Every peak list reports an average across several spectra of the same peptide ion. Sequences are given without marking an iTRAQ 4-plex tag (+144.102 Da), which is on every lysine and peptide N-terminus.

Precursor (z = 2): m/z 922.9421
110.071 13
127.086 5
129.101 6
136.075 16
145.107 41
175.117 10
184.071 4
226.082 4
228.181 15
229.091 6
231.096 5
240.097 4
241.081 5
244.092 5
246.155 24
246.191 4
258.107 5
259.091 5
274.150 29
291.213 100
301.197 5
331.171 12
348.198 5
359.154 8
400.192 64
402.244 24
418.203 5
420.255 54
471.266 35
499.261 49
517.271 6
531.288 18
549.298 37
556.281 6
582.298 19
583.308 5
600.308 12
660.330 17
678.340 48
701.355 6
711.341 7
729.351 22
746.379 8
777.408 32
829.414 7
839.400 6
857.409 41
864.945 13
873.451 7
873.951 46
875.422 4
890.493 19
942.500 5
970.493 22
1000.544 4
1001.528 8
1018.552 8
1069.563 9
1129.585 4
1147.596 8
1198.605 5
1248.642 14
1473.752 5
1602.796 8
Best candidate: EGSVT[+79.9663]EQLVEEEK [50%] or EGS[+79.9663]VTEQLVEEEK [50%]
Same sequence; the site is what is uncertain.
Peaks accounted for for the leading candidate:
y1	291.213
y2	420.255
y3	549.298
y4	678.340
y5	777.408
y6	890.493
y7	1018.552
y8	1147.596
b1	274.150
b2	331.171
b3	418.203
b4	517.271
y2-H2O	402.244
y3-H2O	531.288
y4-H2O	660.330
y7-H2O	1000.544
y7-NH3	1001.528
y8-H2O	1129.585
y12-H3PO4	1473.752
b3-H2O	400.192
b4-H2O	499.261
b5-H3PO4	600.308
b6-H3PO4	729.351
b7-H3PO4	857.409
b8-H3PO4	970.493
b9-H3PO4	1069.563
b10-H3PO4	1198.605
a1	246.155
prec-H3PO4++	873.951
int. EE-CO	231.096
int. EQ-H2O	240.097
int. EE-H2O	241.081
int. EQ	258.107
int. EE	259.091
tag ion	145.107

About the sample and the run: Taxonomy: Plasmodium falciparum. Fragmented by HCD.